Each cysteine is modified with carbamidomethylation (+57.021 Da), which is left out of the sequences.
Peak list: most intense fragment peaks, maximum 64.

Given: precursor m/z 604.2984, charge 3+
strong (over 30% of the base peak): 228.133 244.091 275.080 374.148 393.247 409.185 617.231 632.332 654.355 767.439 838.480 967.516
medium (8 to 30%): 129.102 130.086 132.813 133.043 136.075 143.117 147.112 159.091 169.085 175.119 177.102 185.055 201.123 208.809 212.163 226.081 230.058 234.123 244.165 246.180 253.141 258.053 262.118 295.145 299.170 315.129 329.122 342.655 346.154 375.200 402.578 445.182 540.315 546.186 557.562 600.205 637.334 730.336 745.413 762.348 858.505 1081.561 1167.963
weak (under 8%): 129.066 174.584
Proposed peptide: CNVADGINEAINFFVK - near certain
Modified residues: only the fixed ones
Molecular formula: C80H123N21O25S
Monoisotopic mass: 1809.8720 Da
Intensity explained: 73%
Cleavages seen: 13 of 15
Source protein: Receptor ligand binding region domain-containing protein (MEDL_30620, A0A8S3SJ37)
Position in protein: 76-91
Observed mass: 1809.873 Da
Explained peaks: 147.112 -> y1 | 246.180 -> y2 | 393.247 -> y3 | 540.315 -> y4 | 654.355 -> y5 | 767.439 -> y6 | 838.480 -> y7 | 967.516 -> y8 | 1081.561 -> y9 | 275.080 -> b2 | 374.148 -> b3 | 445.182 -> b4 | 617.231 -> b6 | 129.102 -> y1-H2O | 130.086 -> y1-NH3 | 637.334 -> y5-NH3 | 258.053 -> b2-NH3 | 600.205 -> b6-NH3 | 133.043 -> a1 | 346.154 -> a3 | 226.081 -> NE-H2O internal | 228.133 -> IN internal | 234.123 -> NF-CO internal | 244.091 -> NE internal | 262.118 -> NF internal | 299.170 -> AIN internal | 315.129 -> NEA internal | 375.200 -> INF internal | 409.185 -> NFF internal

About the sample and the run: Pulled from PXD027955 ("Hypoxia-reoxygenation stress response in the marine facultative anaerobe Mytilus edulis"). The biological material was derived from Mytilus edulis. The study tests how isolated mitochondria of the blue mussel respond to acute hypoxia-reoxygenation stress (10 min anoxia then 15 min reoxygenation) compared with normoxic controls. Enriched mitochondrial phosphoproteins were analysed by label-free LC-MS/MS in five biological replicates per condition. Recorded for this sample: material: digestive gland mitochondria; extract: phosphoprotein enrichment; treatment: normoxic control. Cleaved with trypsin. Instrument for these spectra: Q Exactive.